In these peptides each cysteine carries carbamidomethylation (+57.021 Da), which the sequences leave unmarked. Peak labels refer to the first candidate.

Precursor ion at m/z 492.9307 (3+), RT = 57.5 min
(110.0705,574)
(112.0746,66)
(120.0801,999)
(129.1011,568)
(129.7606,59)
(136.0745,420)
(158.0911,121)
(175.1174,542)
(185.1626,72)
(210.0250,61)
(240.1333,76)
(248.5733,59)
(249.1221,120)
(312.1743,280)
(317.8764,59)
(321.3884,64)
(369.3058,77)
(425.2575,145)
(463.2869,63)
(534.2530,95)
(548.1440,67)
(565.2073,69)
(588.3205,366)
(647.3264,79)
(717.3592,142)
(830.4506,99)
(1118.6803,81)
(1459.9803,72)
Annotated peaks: H immonium (110.0705), F immonium (120.0801), Y immonium (136.0745), y1-NH3 (158.0911), y1 (175.1174), a2 (249.1221), y2 (312.1743), y3 (425.2575), b4 (534.2530), y4 (588.3205), b5 (647.3264), y5 (717.3592), y6 (830.4506)
Best hit: FEKELLEYLHR
Confidence: very high
Also possible: none
Matched intensity: 72% | Backbone bonds with an ion: 7 of 10 | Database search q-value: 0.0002 | Source protein: ATP synthase subunit alpha (atpA, Q9K4D5) | Location: 468-478 | Neutral mass: 1475.770 Da | Residues whose order the peaks leave open: F1-E4

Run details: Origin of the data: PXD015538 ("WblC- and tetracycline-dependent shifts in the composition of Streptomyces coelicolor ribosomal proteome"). Biological source: Streptomyces coelicolor A3(2). Experimental condition: strain: A3(2); material: 70S ribosome fraction; genotype: wild type; treatment: untreated. Protease for the digest: trypsin. Spectra were acquired by HCD fragmentation; the instrument was Q Exactive.